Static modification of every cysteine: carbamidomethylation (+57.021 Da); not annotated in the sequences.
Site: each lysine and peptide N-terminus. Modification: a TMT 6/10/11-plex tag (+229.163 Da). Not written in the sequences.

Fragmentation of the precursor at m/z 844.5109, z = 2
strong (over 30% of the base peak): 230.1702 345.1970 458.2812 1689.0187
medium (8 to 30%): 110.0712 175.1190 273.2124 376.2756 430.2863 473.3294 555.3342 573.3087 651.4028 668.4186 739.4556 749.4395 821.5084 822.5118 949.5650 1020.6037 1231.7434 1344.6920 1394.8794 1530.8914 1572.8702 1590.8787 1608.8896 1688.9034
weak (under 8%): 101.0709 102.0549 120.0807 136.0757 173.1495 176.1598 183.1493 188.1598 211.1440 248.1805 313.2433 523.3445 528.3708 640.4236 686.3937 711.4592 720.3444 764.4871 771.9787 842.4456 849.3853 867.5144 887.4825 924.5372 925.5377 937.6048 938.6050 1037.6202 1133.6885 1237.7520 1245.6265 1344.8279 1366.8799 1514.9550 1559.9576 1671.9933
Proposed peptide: DLPLAQGIKFQ
Chance of being right: 0.99
Other possibilities: n/a
Mods: only the fixed ones; Monoisotopic mass: 1687.0074 Da; Cleavages seen: 9 of 10; From protein: Alpha-aminoadipic semialdehyde dehydrogenase (ALDH7A1, P49419); Observed mass: 1687.007 Da; Stretches of unproven order: F10-Q11
Explained peaks:
ion	m/z
imm(Q)	101.0709
imm(F)	120.0807
whole tag	230.1702
b1	345.1970
a2	430.2863
b2	458.2812
int GIK	528.3708
b3	555.3342
a4	640.4236
y3	651.4028
b4	668.4186
a5	711.4592
b5	739.4556
y4	764.4871
y5	821.5084
b6	867.5144
b7	924.5372
y6	949.5650
y7	1020.6037
b8	1037.6202
y8	1133.6885
a9	1366.8799
b9	1394.8794

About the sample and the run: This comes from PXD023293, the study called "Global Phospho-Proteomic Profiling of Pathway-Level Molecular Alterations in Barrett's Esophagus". The biological source of the sample is Homo sapiens. Sample conditions: material: esophageal biopsy; multiplexed: Barrett's esophagus, paired adjacent normal and non-Barrett's control biopsies. Digested with trypsin. The experiment used Q Exactive HF-X as its mass spectrometer. Multiply charged fragments may be listed at their singly charged m/z, since the data were charge-deconvoluted.